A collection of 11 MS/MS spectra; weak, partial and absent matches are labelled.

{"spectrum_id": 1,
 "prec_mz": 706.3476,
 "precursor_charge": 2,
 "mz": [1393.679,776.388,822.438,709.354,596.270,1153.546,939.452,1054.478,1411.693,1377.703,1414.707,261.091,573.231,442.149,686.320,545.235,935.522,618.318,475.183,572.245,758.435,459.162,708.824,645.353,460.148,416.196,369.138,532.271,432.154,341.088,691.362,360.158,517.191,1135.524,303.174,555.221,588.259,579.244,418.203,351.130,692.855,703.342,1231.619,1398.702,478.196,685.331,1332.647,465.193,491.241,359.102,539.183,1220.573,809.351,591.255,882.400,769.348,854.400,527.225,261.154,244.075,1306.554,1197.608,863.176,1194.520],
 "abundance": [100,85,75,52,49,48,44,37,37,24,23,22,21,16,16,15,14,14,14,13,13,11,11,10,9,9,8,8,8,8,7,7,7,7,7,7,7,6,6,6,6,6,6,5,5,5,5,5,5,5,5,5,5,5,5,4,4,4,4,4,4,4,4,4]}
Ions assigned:
- 261.154: y2
- 359.102: b3-NH3
- 459.162: b4-H2O
- 460.148: b4-NH3
- 532.271: y5-CH4SO
- 572.245: b5-H2O
- 573.231: b5-NH3
- 579.244: y5-NH3
- 596.270: y5
- 645.353: y6-CH4SO
- 685.331: b6-H2O
- 686.320: b6-NH3
- 703.342: b6
- 709.354: y6
- 758.435: y7-CH4SO
- 822.438: y7
- 935.522: y8
- 1411.693: precursor
Ranking:
- QSC[+57.0215]TILISTM[+15.9949]NK	0.90
Chemical formula: C57H102N16O21S2 | Share of listed intensity explained: 36% | Source protein: Dynactin subunit 1 (Dctn1, O08788) | Species: Mus musculus | Order not shown by the fragments: Q1-T4, S8-M10, N11-K12

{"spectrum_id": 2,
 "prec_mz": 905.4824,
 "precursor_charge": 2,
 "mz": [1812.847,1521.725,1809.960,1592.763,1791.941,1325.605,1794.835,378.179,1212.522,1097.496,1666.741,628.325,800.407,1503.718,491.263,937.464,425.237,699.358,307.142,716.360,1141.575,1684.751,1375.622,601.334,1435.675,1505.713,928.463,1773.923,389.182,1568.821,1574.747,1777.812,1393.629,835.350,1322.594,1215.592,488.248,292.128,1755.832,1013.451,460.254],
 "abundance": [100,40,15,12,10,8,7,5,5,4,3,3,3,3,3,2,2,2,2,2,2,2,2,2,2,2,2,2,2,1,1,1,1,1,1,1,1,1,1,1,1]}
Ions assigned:
- 928.463: y8
- 1141.575: y10
- 1568.821: y14
- 1809.960: precursor
Ranking:
- QLTNLVNVC[+57.0215]LGSHINK	0.60

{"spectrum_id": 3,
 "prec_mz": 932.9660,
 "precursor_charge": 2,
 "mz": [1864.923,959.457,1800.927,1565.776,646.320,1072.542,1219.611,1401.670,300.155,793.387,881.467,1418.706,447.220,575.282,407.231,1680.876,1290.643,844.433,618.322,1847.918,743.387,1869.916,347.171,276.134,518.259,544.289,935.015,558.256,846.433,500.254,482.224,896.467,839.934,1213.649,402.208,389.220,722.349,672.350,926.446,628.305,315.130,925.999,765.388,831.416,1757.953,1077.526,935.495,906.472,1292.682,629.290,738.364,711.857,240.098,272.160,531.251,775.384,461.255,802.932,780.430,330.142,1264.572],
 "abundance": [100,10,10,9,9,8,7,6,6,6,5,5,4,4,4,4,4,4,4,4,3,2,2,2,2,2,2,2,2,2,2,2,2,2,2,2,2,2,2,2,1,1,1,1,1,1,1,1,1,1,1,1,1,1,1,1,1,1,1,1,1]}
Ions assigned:
- 272.160: a3
- 300.155: b3
- 347.171: internal-FQA
- 389.220: y3-H2O
- 407.231: y3
- 447.220: b4
- 518.259: internal-ELFQ
- 544.289: y4
- 558.256: b5-NH3
- 575.282: b5
- 618.322: a6
- 628.305: b6-H2O
- 629.290: b6-NH3
- 646.320: b6
- 672.350: y5
- 743.387: y6
- 765.388: a7
- 780.430: y7-CH4SO
- 793.387: b7
- 831.416: y14-NH3++
- 839.934: y14++
- 844.433: y7
- 906.472: b8
- 959.457: y8
- 1072.542: y9
- 1219.611: y10
- 1290.643: y11
- 1401.670: y12-NH3
- 1418.706: y12
- 1565.776: y13
- 1864.923: precursor
Ranking:
- GELFQAFIDTAQHM[+15.9949]LK	0.99
Chemical formula: C84H129N21O25S | Share of listed intensity explained: 78% | Source protein: Gamma-tubulin complex component 4 (Tubgcp4, Q9D4F8) | Species: Mus musculus | Order not shown by the fragments: G1-E2, M14-K16

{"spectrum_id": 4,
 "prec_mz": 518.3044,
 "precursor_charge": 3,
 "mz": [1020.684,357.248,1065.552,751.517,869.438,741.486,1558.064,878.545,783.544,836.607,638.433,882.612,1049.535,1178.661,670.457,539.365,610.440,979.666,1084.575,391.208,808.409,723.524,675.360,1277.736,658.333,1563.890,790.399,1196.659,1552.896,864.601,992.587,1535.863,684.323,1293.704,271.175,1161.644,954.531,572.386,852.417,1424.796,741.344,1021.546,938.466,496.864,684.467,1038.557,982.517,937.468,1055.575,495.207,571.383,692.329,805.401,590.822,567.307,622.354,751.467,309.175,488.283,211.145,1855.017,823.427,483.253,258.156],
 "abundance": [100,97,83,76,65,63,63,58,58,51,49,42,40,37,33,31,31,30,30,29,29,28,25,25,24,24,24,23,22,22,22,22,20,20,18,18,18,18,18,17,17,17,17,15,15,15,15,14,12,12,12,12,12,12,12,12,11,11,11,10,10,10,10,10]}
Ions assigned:
- 258.156: b2-H2O
- 357.248: y3
- 483.253: b8-NH3++
- 488.283: y9-NH3++
- 495.207: internal-WNHG
- 571.383: y5
- 658.333: b5-NH3
- 675.360: b5
- 684.467: y6
- 741.486: y7
- 852.417: b7-NH3
- 869.438: b7
- 878.545: y8
- 954.531: a8
- 982.517: b8
- 992.587: y9
- 1065.552: b9-H2O
- 1161.644: y10-NH3
- 1178.661: y10
- 1196.659: b10
- 1277.736: y11
- 1293.704: b11
- 1424.796: y12
- 1552.896: precursor
Ranking:
- KFVWNHGITLPLK	0.99
Chemical formula: C76H117N19O16 | Share of listed intensity explained: 40% | Source protein: Transcription initiation factor TFIID subunit 7 (Taf7, Q9R1C0) | Species: Mus musculus | Order not shown by the fragments: T9-L10, L12-K13

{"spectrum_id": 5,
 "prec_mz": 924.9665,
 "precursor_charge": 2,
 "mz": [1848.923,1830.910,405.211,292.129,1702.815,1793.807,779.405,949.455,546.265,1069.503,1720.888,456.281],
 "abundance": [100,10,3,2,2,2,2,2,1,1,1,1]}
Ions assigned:
- 292.129: b2
- 405.211: b3
- 546.265: y4
- 779.405: y13++
- 1069.503: y9
- 1702.815: b14
- 1848.923: precursor
Ranking:
- YQLLVYHADSLFHDK	0.90
Chemical formula: C87H125N21O24 | Share of listed intensity explained: 88% | Source protein: Anaphase-promoting complex subunit 7 (Anapc7, Q9WVM3) | Species: Mus musculus | Order not shown by the fragments: Y1-Q2, L4-Y6, H7-L11, F12-D14

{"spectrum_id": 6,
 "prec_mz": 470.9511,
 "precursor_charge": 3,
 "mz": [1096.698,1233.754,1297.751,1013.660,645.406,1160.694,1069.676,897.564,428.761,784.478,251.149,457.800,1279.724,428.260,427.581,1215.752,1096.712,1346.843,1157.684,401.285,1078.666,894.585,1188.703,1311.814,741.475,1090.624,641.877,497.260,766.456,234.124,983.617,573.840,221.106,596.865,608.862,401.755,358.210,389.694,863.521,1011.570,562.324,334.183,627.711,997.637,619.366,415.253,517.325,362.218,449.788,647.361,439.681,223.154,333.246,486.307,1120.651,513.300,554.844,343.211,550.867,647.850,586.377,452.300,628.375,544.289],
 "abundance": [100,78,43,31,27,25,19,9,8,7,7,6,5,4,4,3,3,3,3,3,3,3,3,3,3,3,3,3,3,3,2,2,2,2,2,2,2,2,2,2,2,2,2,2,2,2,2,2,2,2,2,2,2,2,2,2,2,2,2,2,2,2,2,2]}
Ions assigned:
- 223.154: a2
- 251.149: b2
- 358.210: internal-PFL
- 401.285: y3
- 457.800: y7++
- 562.324: b9++
- 628.375: y5-NH3
- 645.406: y5
- 784.478: y6-NH3
- 897.564: y7-NH3
- 1013.660: y8
- 1096.698: y9-CH4SO
- 1160.694: y9
- 1233.754: y10-CH4SO
- 1297.751: y10
Ranking:
- LHM[+15.9949]VLRPFLLR	0.99
Chemical formula: C66H111N19O13S | Share of listed intensity explained: 71% | Source protein: SWI/SNF-related matrix-associated actin-dependent regulator of chromatin subfamily A member 5 (Smarca5, Q91ZW3) | Species: Mus musculus | Order not shown by the fragments: L5-R6, P7-F8, L10-R11

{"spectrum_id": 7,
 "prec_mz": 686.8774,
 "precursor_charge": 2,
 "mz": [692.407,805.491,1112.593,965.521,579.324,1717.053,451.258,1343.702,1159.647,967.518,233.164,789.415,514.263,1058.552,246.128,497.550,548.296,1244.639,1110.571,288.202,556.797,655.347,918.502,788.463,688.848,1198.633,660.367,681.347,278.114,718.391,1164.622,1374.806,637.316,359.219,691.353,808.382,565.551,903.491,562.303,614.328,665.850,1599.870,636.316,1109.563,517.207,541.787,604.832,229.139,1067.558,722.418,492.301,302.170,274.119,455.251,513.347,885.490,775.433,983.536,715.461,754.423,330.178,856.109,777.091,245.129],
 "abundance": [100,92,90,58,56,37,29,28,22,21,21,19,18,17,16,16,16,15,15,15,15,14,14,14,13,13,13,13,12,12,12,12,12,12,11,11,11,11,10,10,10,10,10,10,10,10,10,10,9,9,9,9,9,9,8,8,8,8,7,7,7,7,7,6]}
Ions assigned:
- 233.164: a2
- 246.128: internal-C[+57.0215]L-CO
- 274.119: internal-C[+57.0215]L
- 288.202: y2
- 556.797: y8++
- 562.303: y4-NH3
- 579.324: y4
- 604.832: y9-NH3++
- 681.347: b5
- 692.407: y5
- 788.463: y6-NH3
- 805.491: y6
- 965.521: y7
- 1112.593: y8
- 1198.633: b9
Ranking:
- FIFC[+57.0215]LIQYLR	0.99
Chemical formula: C67H101N15O14S | Share of listed intensity explained: 46% | Source protein: E3 ubiquitin-protein ligase UBR3 (Ubr3, Q5U430) | Species: Mus musculus | Order not shown by the fragments: F1-I2, Q7-Y8

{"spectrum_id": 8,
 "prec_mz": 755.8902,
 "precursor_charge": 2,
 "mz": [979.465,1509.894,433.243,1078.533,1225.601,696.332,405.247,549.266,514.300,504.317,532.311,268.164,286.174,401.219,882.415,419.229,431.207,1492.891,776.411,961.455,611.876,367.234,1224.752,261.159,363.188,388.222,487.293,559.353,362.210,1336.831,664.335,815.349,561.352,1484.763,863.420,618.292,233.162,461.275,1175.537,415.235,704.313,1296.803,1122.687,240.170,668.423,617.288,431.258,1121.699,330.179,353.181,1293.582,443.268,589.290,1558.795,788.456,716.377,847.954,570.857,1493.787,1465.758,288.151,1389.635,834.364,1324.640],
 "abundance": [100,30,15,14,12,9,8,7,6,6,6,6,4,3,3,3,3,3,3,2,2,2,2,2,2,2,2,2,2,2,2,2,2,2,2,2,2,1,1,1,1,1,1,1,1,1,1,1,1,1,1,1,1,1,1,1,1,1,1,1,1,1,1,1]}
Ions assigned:
- 233.162: internal-IF-CO
- 261.159: internal-IF
- 268.164: b3-H2O
- 286.174: b3
- 363.188: y3
- 405.247: a4
- 415.235: b4-H2O
- 431.207: internal-PWF
- 433.243: b4
- 461.275: internal-TIFV
- 504.317: a5
- 514.300: b5-H2O
- 532.311: b5
- 549.266: y4
- 617.288: internal-PWFW
- 696.332: y5
- 704.313: internal-PWFWS
- 882.415: y6
- 961.455: y7-H2O
- 979.465: y7
- 1078.533: y8
- 1225.601: y9
Ranking:
- ATIFVPWFWSEK	0.99
Chemical formula: C77H103N15O17 | Share of listed intensity explained: 68% | Source protein: G-protein coupled receptor-associated sorting protein 1 (Gprasp1, Q5U4C1) | Species: Mus musculus | Order not shown by the fragments: A1-I3, S10-K12

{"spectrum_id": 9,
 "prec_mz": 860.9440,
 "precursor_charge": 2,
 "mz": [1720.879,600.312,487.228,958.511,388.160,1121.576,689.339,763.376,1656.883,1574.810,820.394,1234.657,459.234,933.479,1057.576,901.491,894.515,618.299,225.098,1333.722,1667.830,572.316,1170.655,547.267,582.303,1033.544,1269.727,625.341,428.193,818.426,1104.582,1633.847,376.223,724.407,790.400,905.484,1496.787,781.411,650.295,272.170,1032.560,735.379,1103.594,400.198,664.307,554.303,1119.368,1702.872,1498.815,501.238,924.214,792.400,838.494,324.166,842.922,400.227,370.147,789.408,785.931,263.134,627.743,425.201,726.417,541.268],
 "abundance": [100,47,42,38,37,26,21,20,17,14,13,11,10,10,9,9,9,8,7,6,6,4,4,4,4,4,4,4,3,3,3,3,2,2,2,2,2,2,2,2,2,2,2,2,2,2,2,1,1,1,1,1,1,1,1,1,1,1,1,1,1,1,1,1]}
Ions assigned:
- 225.098: b2
- 272.170: y2
- 370.147: b3-H2O
- 376.223: internal-YVL
- 388.160: b3
- 400.198: internal-HYV
- 400.227: y3
- 459.234: a4
- 487.228: b4
- 547.267: y4
- 554.303: y5-CH4SO
- 572.316: a5
- 582.303: b5-H2O
- 600.312: b5
- 618.299: y5
- 625.341: y6-CH4SO
- 689.339: y6
- 724.407: y7-CH4SO
- 735.379: a6
- 763.376: b6
- 792.400: a7
- 820.394: b7
- 894.515: y9-CH4SO
- 901.491: y8
- 905.484: a8
- 933.479: b8
- 958.511: y9
- 1057.576: y10-CH4SO
- 1103.594: b10
- 1121.576: y10
- 1170.655: y11-CH4SO
- 1234.657: y11
- 1269.727: y12-CH4SO
- 1333.722: y12
- 1496.787: y13
- 1633.847: y14
- 1720.879: precursor
Ranking:
- SHYVLYGLVAAM[+15.9949]QPR	0.99
Chemical formula: C78H121N21O21S | Share of listed intensity explained: 86% | Source protein: 26S proteasome non-ATPase regulatory subunit 2 (Psmd2, Q8VDM4) | Species: Mus musculus | Order not shown by the fragments: P14-R15

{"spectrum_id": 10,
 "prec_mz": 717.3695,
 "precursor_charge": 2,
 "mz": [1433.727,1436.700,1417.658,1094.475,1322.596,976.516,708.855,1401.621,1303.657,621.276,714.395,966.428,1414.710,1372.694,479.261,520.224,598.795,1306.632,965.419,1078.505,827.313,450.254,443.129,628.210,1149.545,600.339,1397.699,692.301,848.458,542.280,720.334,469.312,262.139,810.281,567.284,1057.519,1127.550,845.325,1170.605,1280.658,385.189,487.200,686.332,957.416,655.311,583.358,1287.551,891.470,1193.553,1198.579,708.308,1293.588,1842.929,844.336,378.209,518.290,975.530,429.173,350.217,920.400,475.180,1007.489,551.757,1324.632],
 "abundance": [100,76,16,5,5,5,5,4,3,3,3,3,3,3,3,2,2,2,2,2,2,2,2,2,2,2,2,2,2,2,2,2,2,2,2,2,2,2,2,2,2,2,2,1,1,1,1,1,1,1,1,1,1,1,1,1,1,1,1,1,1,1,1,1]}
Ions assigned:
- 262.139: y2
- 469.312: b5
- 520.224: y4
- 583.358: b6
- 621.276: y5
- 708.855: precursor-NH3++
- 714.395: b7
- 720.334: y6
- 965.419: y8
- 1078.505: y9
- 1149.545: y10
- 1433.727: precursor
Ranking:
- KGVAINMVTEEDK	0.90
Chemical formula: C60H104N16O22S | Share of listed intensity explained: 40% | Source protein: Eukaryotic initiation factor 4A-I (Eif4a1, P60843) | Species: Mus musculus | Order not shown by the fragments: K1-V3, D12-K13

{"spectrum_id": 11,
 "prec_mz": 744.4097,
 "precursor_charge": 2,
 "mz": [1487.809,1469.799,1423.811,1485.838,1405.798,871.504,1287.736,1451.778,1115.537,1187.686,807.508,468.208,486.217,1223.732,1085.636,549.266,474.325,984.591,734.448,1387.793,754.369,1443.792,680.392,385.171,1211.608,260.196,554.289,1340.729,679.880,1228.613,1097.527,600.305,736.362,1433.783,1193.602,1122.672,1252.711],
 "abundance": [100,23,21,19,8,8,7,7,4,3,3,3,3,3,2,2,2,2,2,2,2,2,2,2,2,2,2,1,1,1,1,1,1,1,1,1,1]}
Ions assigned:
- 260.196: y2
- 385.171: b4-H2O
- 474.325: y4
- 486.217: b5-H2O
- 549.266: b10-H2O++
- 679.880: y12++
- 734.448: y6
- 736.362: b7-H2O
- 754.369: b7
- 807.508: y7-CH4SO
- 871.504: y7
- 984.591: y8
- 1085.636: y9
- 1097.527: b10-H2O
- 1115.537: b10
- 1223.732: y11-CH4SO
- 1228.613: b11
- 1287.736: y11
- 1487.809: precursor
Ranking:
- EATTTLHM[+15.9949]LTLLK	0.99
Chemical formula: C65H114N16O21S | Share of listed intensity explained: 60% | Source protein: RRP12-like protein (Rrp12, Q6P5B0) | Species: Mus musculus | Order not shown by the fragments: M8-L9, L12-K13

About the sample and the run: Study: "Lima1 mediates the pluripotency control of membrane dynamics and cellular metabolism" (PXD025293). Sample: Mus musculus. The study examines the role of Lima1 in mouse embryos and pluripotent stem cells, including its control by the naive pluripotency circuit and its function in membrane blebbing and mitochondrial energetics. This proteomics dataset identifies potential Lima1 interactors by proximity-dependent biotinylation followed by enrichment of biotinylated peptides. The proteins had been digested by trypsin. The instrument used was timsTOF Pro. Fragments with a clear isotope pattern were recalculated as singly charged ions.